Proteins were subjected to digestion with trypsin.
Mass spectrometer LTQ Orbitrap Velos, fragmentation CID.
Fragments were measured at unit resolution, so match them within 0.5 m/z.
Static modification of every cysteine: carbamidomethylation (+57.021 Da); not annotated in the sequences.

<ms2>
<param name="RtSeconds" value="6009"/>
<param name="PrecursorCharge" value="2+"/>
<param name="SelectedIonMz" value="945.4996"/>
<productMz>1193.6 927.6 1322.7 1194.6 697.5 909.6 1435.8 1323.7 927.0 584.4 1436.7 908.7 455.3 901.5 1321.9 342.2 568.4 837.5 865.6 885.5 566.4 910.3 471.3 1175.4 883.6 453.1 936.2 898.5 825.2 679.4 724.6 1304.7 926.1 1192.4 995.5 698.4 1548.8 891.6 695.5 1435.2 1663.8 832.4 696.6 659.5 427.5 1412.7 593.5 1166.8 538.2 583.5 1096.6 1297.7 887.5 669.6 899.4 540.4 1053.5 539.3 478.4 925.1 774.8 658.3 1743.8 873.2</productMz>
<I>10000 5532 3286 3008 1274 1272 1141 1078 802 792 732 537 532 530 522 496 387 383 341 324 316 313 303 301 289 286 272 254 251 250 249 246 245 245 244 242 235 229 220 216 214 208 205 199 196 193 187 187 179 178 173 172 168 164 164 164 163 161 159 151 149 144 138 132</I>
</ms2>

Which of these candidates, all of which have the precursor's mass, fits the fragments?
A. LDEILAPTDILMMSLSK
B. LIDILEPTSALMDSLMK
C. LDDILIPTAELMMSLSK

Answer: B
How many b and y ions does each candidate match? 5 for A, 23 for B and 3 for C.

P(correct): 99%
Assignments: 478.4 -> y4, 724.6 -> y6, 837.5 -> y7, 995.5 -> y9, 1193.6 -> y11, 1322.7 -> y12, 1435.8 -> y13, 1548.8 -> y14, 1663.8 -> y15, 832.4 -> y15 2+, 342.2 -> b3, 455.3 -> b4, 568.4 -> b5, 697.5 -> b6, 1166.8 -> b11, 1297.7 -> b12, 891.6 -> y8-NH3, 1304.7 -> y12-H2O, 679.4 -> b6-H2O, 698.4 -> b6 iso1, 1194.6 -> y11 iso1, 1323.7 -> y12 iso1, 1436.7 -> y13 iso1